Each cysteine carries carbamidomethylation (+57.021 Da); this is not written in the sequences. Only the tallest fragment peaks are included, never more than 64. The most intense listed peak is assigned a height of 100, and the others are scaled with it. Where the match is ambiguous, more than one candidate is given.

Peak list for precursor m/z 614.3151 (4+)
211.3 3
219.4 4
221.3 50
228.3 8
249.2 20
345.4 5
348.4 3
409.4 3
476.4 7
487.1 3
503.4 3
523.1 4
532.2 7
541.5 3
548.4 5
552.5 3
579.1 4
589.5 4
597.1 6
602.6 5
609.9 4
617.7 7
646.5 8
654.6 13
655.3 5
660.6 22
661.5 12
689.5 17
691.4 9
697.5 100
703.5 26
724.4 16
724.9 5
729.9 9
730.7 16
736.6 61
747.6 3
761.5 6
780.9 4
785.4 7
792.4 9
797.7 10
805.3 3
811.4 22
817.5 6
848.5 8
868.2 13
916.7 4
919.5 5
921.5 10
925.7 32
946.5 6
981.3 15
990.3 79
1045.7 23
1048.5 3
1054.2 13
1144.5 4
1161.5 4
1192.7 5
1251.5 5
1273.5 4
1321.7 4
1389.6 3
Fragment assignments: a2 221.3; b2 249.2; y6^2 345.4; b3 348.4; y7^2 409.4; b4 476.4; y4 503.4; y10^2 597.1; y5 602.6; y16-H2O^3 654.6; y16^3 660.6; y6 689.5; b6-NH3 or y17^3 703.5; y12^2 729.9; y13^2 811.4; y7 817.5; y14^2 868.2; y15^2 925.7; y8 946.5; y16-H2O^2 981.3; y16^2 990.3; y9 1045.7; y17^2 1054.2; y10 1192.7; y11 1321.7
Candidate: TFVQEDIYHEFVEKSVERAK (confidence 99%)
PTMs: none
Molecular formula: C111H168N28O35
Theoretical neutral mass: 2453.2227 Da
Explained intensity: 52%
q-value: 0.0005
Protein: Aldehyde dehydrogenase, mitochondrial (ALDH2, A0ABM5F359)
Protein's organism: Pogona vitticeps
Stretches of unproven order: T1-F2, E17-K20

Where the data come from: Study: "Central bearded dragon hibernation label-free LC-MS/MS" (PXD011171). The sample under study is from Pogona vitticeps. Proteolysis: trypsin. Measured on Orbitrap Fusion Lumos. The fragment scans are low resolution (about ±0.5 m/z).